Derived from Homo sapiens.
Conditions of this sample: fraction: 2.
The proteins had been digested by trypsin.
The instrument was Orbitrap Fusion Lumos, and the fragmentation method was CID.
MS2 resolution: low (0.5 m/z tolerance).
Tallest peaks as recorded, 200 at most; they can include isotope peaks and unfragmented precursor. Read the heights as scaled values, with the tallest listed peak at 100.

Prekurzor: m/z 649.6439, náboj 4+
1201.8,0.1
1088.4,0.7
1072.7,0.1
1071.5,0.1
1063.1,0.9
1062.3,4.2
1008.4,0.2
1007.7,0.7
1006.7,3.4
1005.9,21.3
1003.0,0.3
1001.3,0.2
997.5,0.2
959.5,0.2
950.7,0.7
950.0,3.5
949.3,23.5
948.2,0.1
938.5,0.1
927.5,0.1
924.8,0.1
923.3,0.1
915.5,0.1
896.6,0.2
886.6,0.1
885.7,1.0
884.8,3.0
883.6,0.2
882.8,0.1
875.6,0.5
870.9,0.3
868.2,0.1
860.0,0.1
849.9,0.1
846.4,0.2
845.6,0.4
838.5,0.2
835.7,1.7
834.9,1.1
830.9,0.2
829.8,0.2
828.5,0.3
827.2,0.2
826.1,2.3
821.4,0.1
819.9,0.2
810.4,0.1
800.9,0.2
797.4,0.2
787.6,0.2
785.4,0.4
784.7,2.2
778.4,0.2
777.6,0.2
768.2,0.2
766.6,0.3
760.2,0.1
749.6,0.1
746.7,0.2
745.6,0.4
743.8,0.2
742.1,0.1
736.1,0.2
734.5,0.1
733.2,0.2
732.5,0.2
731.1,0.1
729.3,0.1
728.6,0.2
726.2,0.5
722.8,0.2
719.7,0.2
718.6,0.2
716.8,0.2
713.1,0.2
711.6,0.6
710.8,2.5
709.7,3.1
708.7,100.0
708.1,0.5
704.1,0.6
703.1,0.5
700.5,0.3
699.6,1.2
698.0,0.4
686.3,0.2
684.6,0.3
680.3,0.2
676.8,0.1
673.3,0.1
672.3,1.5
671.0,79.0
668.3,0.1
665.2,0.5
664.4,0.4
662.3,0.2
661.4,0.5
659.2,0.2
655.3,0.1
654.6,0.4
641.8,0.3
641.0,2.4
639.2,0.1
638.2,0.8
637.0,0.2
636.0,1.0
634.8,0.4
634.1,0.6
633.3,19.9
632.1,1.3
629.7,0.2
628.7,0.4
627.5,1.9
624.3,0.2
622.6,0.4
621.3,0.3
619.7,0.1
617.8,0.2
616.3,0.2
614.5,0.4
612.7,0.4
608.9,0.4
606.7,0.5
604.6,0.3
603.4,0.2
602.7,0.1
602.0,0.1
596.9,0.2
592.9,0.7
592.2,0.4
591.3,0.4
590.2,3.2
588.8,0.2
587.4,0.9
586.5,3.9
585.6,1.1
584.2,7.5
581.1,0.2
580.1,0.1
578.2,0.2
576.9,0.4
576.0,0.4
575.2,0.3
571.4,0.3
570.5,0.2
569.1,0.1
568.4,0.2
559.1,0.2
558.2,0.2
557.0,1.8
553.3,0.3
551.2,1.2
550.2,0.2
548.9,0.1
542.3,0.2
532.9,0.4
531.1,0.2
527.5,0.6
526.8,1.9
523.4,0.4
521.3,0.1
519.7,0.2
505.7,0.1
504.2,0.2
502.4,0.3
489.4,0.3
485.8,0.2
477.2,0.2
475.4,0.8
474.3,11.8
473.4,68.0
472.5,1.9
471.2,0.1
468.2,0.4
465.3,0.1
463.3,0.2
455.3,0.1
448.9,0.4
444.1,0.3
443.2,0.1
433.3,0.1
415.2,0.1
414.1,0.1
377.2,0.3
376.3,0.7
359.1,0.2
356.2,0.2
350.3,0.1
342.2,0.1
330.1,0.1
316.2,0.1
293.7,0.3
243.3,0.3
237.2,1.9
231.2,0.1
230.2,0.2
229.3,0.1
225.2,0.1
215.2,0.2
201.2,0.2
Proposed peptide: (+229.16)-VPEEVLRPGTLFTVELLPK(+229.16) (90%)
Mods: a TMT 6/10/11-plex tag on the N-terminus and a TMT 6/10/11-plex tag on K19
Molecular formula: C116[13C]8H205N25[15N]2O32
Precursor error: +0.5 ppm
Matched intensity: 33%
Backbone bonds with an ion: 5 of 18
Stretches of unproven order: V1-F12, T13-V14, P18-K19
Assignments:
| m/z | ion |
|---|---|
| 473.4 | y(2) |
| 474.3 | y(2)+i |
| 586.5 | y(3) |
| 587.4 | y(3)+i |
| 784.7 | b(12)²⁺ |
| 826.1 | b(13)-H2O²⁺ |
| 884.8 | b(14)²⁺ |
| 949.3 | b(15)²⁺ |
| 1005.9 | b(16)²⁺ |
| 1062.3 | b(17)²⁺ |